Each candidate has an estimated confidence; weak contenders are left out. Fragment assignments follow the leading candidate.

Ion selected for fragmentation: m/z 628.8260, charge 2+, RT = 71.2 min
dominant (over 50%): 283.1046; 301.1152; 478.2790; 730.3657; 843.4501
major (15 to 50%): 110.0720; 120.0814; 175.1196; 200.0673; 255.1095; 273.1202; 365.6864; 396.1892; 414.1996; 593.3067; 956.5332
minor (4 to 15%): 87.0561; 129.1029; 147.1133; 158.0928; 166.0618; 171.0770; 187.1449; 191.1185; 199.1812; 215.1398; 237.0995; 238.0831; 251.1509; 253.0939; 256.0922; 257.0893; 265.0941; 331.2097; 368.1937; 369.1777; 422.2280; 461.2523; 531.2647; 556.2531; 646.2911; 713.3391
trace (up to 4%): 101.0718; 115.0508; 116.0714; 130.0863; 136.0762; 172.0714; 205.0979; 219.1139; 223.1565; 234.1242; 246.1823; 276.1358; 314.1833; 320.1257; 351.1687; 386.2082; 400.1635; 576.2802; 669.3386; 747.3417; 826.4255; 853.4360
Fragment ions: [(175.1196, "y1+"), (331.2097, "y3+"), (478.2790, "y4+"), (593.3067, "y5+"), (730.3657, "y6+"), (365.6864, "y6++"), (843.4501, "y7+"), (422.2280, "y7++"), (956.5332, "y8+"), (200.0673, "b2+"), (301.1152, "b3+"), (414.1996, "b4+"), (158.0928, "y1-NH3+"), (314.1833, "y3-NH3+"), (461.2523, "y4-NH3+"), (576.2802, "y5-NH3+"), (713.3391, "y6-NH3+"), (826.4255, "y7-NH3+"), (283.1046, "b3-H2O+"), (396.1892, "b4-H2O+"), (172.0714, "a2+"), (273.1202, "a3+"), (187.1449, "internal TI-CO"), (205.0979, "internal FG"), (215.1398, "internal TI"), (223.1565, "internal IH-CO"), (251.1509, "internal IH"), (253.0939, "internal HD"), (320.1257, "internal DFG"), (400.1635, "internal HDF"), (87.0561, "imm. N"), (110.0720, "imm. H"), (120.0814, "imm. F")]
ID: (fo)-GNTIIHDFGVR
Certainty: 90%
Share of listed intensity explained: 80%
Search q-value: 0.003
Observed mass: 1255.637 Da
Order not shown by the fragments: G1-N2, G9-V10

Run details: Species in the dataset: Candidatus Kuenenia stuttgartensis and Candidatus Brocadia sapporoensis. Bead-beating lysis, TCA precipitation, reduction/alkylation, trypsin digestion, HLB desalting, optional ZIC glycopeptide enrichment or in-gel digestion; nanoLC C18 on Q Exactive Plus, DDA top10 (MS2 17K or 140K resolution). Sample details: material: enrichment culture biomass. The protease used was trypsin. Fragmentation used: HCD.